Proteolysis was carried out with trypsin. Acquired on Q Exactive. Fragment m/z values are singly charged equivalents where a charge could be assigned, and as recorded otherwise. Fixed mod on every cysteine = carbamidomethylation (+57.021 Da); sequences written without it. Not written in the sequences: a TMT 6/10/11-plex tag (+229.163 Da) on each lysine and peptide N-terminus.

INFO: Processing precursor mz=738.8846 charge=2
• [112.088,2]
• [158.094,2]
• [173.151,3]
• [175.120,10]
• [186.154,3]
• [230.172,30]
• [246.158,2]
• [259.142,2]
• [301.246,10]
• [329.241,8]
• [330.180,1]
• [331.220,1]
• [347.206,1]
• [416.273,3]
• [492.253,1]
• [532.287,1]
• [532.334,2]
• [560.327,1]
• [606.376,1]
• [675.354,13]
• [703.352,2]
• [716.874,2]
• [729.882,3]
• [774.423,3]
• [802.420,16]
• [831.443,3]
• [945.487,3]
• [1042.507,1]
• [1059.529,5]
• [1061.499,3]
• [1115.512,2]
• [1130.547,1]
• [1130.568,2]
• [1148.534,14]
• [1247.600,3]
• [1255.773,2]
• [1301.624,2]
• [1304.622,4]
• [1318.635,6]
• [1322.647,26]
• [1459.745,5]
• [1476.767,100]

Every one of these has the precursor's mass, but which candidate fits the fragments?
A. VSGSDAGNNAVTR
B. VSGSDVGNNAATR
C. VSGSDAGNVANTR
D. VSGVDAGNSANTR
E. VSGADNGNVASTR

Selected: B, VSGSDVGNNAATR.

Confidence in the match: 99%
Fragment matches: 112.088 = R-NH3 immonium | 158.094 = y1-NH3 | 175.120 = y1 | 230.172 = cleaved tag | 259.142 = y2-NH3 | 301.246 = a1 | 329.241 = b1 | 330.180 = y3-NH3 | 347.206 = y3 | 416.273 = b2 | 532.287 = y5 | 532.334 = a4 | 560.327 = b4 | 675.354 = b5 | 703.352 = y7 | 729.882 = prec-H2O^2+ | 774.423 = b6 | 802.420 = y8 | 831.443 = b7 | 945.487 = b8 | 1042.507 = b9-NH3 | 1059.529 = b9 | 1061.499 = y11 | 1130.568 = b10 | 1148.534 = y12 | 1476.767 = prec